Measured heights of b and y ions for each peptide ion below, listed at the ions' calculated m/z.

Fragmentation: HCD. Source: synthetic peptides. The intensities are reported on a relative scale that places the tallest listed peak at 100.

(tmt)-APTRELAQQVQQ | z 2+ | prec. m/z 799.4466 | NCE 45
147.076 32 y1
275.135 6 y2
301.207 100 b1
398.260 7 b2
449.271 7 b6²⁺
484.790 14 b7²⁺
499.308 21 b3
548.819 29 b8²⁺
612.849 27 b9²⁺
655.409 7 b4
662.383 5 b10²⁺
784.451 9 b5
897.536 13 b6
968.573 22 b7
1096.631 18 b8
1297.686 5 y11

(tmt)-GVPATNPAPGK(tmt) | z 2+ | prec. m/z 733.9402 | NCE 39
287.192 36 b1
349.724 2 y5²⁺
376.276 11 y1
386.260 67 b2
433.297 3 y2
483.313 2 b3
530.350 100 y3
541.314 5 y9²⁺
554.350 11 b4
601.387 9 y4
655.398 10 b5
698.440 44 y5
769.441 28 b6
812.483 7 y6
866.493 4 b7
913.530 5 y7
937.530 10 b8
984.568 3 y8
1081.620 19 y9

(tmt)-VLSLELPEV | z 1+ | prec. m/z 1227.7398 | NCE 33
329.239 17 b1
344.182 7 y3
442.323 15 b2
457.266 2 y4
529.355 23 b3
642.439 18 b4
771.481 100 b5
884.565 49 b6
981.618 1 b7
1110.661 3 b8

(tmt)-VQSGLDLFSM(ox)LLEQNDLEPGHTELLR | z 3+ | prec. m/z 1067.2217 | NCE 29
175.119 9 y1
288.203 4 y2
329.239 5 b1
384.722 3 y6²⁺
401.287 6 y3
457.297 4 b2
461.759 23 y8²⁺
526.280 2 y9²⁺
530.330 4 y4
544.329 3 b3
582.822 4 y10²⁺
601.351 3 b4
631.377 10 y5
640.336 1 y11²⁺
697.357 2 y12²⁺
714.435 8 b5
761.386 3 y13²⁺
768.436 4 y6
825.458 6 y7
825.908 3 y14²⁺
829.462 32 b6
882.450 4 y15²⁺
922.510 100 y8
938.992 2 y16²⁺
942.546 36 b7
1051.553 21 y9
1089.614 37 b8
1164.637 16 y10
1176.646 11 b9
1279.664 12 y11
1285.144 2 b21²⁺
1323.682 14 b10
1393.707 20 y12
1400.189 1 b23²⁺
1436.766 12 b11
1456.731 1 b24²⁺
1513.273 2 b25²⁺
1521.766 16 y13
1549.850 10 b12
1650.808 17 y14
1678.892 7 b13
1763.892 6 y15
1806.951 2 b14
1876.976 2 y16

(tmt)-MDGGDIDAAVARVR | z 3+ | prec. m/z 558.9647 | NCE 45
175.119 76 y1
251.166 4 y4²⁺
274.187 12 y2
300.701 6 y5²⁺
336.219 8 y6²⁺
361.211 14 b1
371.738 60 y7²⁺
429.251 4 y8²⁺
430.288 3 y3
476.238 30 b2
485.793 12 y9²⁺
501.326 8 y4
533.259 12 b3
543.307 1 y10²⁺
590.281 23 b4
600.328 5 y12²⁺
600.394 4 y5
657.842 2 y13²⁺
671.431 7 y6
705.307 100 b5
742.468 8 y7
818.392 4 b6
857.495 4 y8
933.419 17 b7
970.579 1 y9
1004.456 3 b8